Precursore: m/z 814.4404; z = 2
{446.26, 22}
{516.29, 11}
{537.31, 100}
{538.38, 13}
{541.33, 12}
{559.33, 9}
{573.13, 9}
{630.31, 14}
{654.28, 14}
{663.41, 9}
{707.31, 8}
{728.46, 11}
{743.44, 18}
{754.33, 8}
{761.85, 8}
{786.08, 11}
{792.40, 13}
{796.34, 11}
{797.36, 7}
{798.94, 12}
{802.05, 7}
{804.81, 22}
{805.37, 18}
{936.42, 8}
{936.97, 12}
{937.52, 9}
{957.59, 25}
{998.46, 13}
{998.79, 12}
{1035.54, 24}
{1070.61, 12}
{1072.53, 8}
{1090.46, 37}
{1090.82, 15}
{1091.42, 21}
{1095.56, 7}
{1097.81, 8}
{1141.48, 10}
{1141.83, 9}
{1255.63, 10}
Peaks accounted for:
| m/z | ion |
|---|---|
| 446.26 | y4 |
| 559.33 | y5 |
| 630.31 | y6 |
| 743.44 | y7 |
| 957.59 | y9 |
| 1070.61 | y10 |
| 1141.48 | y11 |
| 1255.63 | y12 |
| 998.46 | b10 |
| 654.28 | b7-NH3 |
| 541.33 | b6-NH3 or y5-H2O |
| 805.37 | precursor-H2O++ |
Interpretation: LGAMNALDVLAINNAK (99%)
PTMs: none; Elemental formula: C70H122N20O22S; Monoisotopic mass: 1626.8763 Da; Mass error: -6.2 ppm; Matched intensity: 29%; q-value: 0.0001; From protein: Vacuolar protein 8 (AB1Y20_010653, A0AB34IRE1); Organism: Prymnesium parvum; Measured neutral mass: 1626.866 Da

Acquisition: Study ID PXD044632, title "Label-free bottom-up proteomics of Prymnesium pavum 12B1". The sample under study is from Prymnesium parvum. The sample: strain: 12B1; material: lyophilized cell pellet; extract: tryptic peptides (urea/SDS lysate). Protein digestion was performed with trypsin. These are CID spectra acquired on Orbitrap Fusion. Fragment masses are of low resolution, good to about 0.5 m/z.